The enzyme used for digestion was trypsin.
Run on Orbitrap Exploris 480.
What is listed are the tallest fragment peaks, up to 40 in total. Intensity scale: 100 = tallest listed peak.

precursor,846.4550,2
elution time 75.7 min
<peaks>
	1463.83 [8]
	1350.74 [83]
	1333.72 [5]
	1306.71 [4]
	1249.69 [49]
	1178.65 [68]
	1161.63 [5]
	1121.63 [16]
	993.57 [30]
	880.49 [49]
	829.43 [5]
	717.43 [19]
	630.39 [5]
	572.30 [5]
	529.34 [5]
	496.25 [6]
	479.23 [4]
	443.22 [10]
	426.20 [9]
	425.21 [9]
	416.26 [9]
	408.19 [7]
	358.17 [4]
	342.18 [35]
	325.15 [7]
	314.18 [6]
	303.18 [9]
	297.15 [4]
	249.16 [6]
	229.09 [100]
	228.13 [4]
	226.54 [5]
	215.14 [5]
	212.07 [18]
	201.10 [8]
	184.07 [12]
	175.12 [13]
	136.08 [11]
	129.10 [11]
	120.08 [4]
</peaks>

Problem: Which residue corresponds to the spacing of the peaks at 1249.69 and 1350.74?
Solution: Spacing 101.05 -> threonine (T), residue mass 101.05.

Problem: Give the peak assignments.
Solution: 136.08 = immonium Y; 175.12 = y1; 201.10 = a2; 212.07 = b2-NH3; 215.14 = internal IT; 228.13 = internal NI; 229.09 = b2; 303.18 = y2; 314.18 = a3; 325.15 = b3-NH3; 342.18 = b3; 358.17 = internal TAGQ; 416.26 = y3; 425.21 = b4-H2O; 426.20 = b4-NH3; 443.22 = b4; 496.25 = b5-H2O; 529.34 = y4; 630.39 = y5; 717.43 = y6; 880.49 = y7; 993.57 = y8; 1121.63 = y9; 1161.63 = y10-NH3; 1178.65 = y10; 1249.69 = y11; 1350.74 = y12; 1463.83 = y13

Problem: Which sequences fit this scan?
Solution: NNITAGQIYSTIIQR
Confidence in the match: 99%

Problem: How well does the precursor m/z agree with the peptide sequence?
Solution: theoretical_mz=846.4574; error=-2.8 ppm.

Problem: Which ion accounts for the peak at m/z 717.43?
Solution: The ion y6 gives the peak at m/z 717.43; it corresponds to the last 6 residues (STIIQR), charge 1+.